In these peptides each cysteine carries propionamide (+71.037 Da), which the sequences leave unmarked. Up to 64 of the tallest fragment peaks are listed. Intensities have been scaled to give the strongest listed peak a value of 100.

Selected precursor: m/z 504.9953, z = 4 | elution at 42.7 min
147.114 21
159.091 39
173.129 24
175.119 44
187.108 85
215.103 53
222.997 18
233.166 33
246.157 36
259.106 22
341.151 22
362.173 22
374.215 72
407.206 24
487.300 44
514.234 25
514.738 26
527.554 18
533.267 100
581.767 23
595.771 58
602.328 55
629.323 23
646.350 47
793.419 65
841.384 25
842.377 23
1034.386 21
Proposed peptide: KYEAPDHWYPQDLQAR - 99%
Mods: none
Elemental formula: C92H129N25O27
Precursor error: +1.5 ppm
Cleavages seen: 8 of 15
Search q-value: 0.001
Measured neutral mass: 2015.952 Da
Order not shown by the fragments: K1-H7, P10-Q11
Assignments: 374.22 = y3 | 595.77 = b9²⁺ | 602.33 = y5 | 487.30 = y4 | 175.12 = y1 | 159.09 = immonium W | 246.16 = y2 | 514.74 = b8²⁺ 13C | 841.38 = b7 | 514.23 = b8²⁺

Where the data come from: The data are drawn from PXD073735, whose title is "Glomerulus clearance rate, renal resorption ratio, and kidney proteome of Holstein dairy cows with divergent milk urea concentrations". The sample was prepared from Bos taurus. The sample: strain: German Holstein; material: kidney cortex and medulla; medium: total mixed ration, 15% crude protein. The digestion used trypsin. What were the spectra measured on? Q Exactive HF.